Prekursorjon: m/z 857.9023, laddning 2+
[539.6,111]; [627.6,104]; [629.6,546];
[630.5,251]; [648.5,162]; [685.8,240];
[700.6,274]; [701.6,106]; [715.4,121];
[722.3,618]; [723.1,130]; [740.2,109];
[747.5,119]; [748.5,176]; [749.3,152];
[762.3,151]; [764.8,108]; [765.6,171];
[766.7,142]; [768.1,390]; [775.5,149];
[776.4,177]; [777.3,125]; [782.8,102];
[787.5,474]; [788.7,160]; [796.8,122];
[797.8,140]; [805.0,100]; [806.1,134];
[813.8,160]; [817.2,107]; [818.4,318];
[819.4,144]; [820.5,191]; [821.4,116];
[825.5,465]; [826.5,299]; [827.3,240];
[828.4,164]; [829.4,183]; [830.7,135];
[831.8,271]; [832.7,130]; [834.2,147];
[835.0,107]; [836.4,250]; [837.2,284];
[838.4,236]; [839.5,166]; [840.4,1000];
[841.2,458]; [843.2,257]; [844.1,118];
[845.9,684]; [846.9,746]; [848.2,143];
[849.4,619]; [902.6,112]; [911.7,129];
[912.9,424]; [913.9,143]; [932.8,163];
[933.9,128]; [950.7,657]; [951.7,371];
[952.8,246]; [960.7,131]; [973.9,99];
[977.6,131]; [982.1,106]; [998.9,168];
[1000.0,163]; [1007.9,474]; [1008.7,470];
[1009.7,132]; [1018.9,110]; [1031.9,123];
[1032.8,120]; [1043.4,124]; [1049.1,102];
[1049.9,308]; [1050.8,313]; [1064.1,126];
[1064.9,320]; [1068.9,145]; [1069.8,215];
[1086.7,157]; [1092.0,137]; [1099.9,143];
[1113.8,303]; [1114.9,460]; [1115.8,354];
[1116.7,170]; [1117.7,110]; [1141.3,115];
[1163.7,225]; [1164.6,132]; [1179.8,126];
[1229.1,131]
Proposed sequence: TGYNTEVYSAPEIDR
Certainty: 0.90
Error: +3.2 ppm | Share of listed intensity explained: 19% | Protein's organism: Selaginella moellendorffii | Stretches of unproven order: T1-E6, P11-R15
Peak annotations: 629.6 [y(5)] | 700.6 [y(6)] | 787.5 [y(7)] | 950.7 [y(8)] | 1049.9 [y(9)] | 765.6 [b(7)] | 1086.7 [b(10)] | 648.5 [b(6)-18] | 747.5 [b(7)-18] | 849.4 [prec-18(2+)] | 630.5 [y(5) M+1] | 701.6 [y(6) M+1] | 788.7 [y(7) M+1] | 951.7 [y(8) M+1]

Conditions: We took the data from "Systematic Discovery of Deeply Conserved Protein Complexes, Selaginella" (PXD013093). Taxon: Selaginella moellendorffii. Sample conditions: run type: fraction series; material: green tissue; extract: native protein extract, size exclusion chromatography; fraction: SEC fraction 20. The enzyme used for digestion was trypsin. Spectrometer: Orbitrap Fusion Lumos. Expect fragment mass errors of up to 0.5 m/z.